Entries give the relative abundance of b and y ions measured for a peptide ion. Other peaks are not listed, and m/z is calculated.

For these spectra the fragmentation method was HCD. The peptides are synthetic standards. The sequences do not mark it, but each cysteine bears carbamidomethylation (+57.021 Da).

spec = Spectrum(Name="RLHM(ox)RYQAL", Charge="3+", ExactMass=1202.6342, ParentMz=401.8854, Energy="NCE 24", msms=[
    (132.102,40,"y1"),
    (203.139,13,"y2"),
    (204.129,8,"b3++"),
    (270.192,5,"b2"),
    (277.647,2,"b4++"),
    (355.698,8,"b5++"),
    (407.251,6,"b3"),
    (437.229,8,"b6++"),
    (501.259,82,"b7++"),
    (536.777,100,"b8++"),
    (650.362,3,"y5")
])

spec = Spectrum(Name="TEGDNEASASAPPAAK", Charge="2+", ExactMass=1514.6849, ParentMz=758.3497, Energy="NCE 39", msms=[
    (147.113,3,"y1"),
    (218.150,6,"y2"),
    (231.098,14,"b2"),
    (288.119,3,"b3"),
    (289.187,3,"y3"),
    (386.240,20,"y4"),
    (403.146,3,"b4"),
    (483.293,100,"y5"),
    (517.189,1,"b5"),
    (554.330,10,"y6"),
    (641.362,8,"y7"),
    (646.231,3,"b6"),
    (712.399,7,"y8"),
    (799.431,13,"y9"),
    (870.468,11,"y10"),
    (999.511,2,"y11"),
    (1113.553,2,"y12"),
    (1285.602,1,"y14")
])

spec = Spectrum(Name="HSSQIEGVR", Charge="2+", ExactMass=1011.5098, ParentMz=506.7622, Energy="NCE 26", msms=[
    (175.119,11,"y1"),
    (225.098,59,"b2"),
    (312.130,1,"b3"),
    (331.209,11,"y3"),
    (370.172,1,"b7++"),
    (440.189,4,"b4"),
    (460.251,10,"y4"),
    (553.273,6,"b5"),
    (573.336,9,"y5"),
    (682.315,7,"b6"),
    (701.394,10,"y6"),
    (739.337,3,"b7"),
    (788.426,81,"y7"),
    (838.405,6,"b8"),
    (875.458,100,"y8")
])

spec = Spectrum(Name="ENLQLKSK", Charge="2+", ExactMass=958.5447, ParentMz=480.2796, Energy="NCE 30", msms=[
    (147.113,37,"y1"),
    (234.145,100,"y2"),
    (244.093,77,"b2"),
    (302.195,4,"y5++"),
    (357.177,17,"b3"),
    (358.737,26,"y6++"),
    (362.240,71,"y3"),
    (415.758,26,"y7++"),
    (475.324,99,"y4"),
    (485.235,6,"b4"),
    (598.320,4,"b5"),
    (603.382,81,"y5"),
    (716.466,70,"y6"),
    (830.509,11,"y7")
])

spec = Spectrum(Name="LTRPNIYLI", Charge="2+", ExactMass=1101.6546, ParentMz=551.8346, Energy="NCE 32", msms=[
    (132.102,33,"y1"),
    (245.186,28,"y2"),
    (348.214,10,"b6++"),
    (371.240,9,"b3"),
    (429.745,8,"b7++"),
    (582.336,24,"b5"),
    (695.420,97,"b6"),
    (858.483,100,"b7"),
    (971.567,33,"b8")
])

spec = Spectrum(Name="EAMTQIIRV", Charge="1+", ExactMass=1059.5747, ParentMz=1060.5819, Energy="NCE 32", msms=[
    (201.087,22,"b2"),
    (274.187,12,"y2"),
    (332.127,36,"b3"),
    (387.271,28,"y3"),
    (433.175,25,"b4"),
    (561.234,79,"b5"),
    (628.414,22,"y5"),
    (674.318,76,"b6"),
    (729.462,10,"y6"),
    (787.402,14,"b7"),
    (860.502,12,"y7"),
    (931.539,99,"y8"),
    (943.503,100,"b8")
])

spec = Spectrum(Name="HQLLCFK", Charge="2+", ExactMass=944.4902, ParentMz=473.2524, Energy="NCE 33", msms=[
    (147.113,62,"y1"),
    (246.650,7,"b4++"),
    (266.125,100,"b2"),
    (294.181,63,"y2"),
    (379.209,46,"b3"),
    (454.212,89,"y3"),
    (492.293,64,"b4"),
    (567.296,46,"y4"),
    (652.324,36,"b5"),
    (680.380,89,"y5"),
    (799.392,9,"b6"),
    (808.439,58,"y6")
])

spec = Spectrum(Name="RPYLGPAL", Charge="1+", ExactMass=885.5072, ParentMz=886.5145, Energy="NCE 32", msms=[
    (254.161,96,"b2"),
    (300.192,47,"y3"),
    (357.213,40,"y4"),
    (417.224,29,"b3"),
    (470.297,20,"y5"),
    (530.309,36,"b4"),
    (587.330,35,"b5"),
    (633.361,11,"y6"),
    (684.383,12,"b6"),
    (730.413,78,"y7"),
    (755.420,100,"b7")
])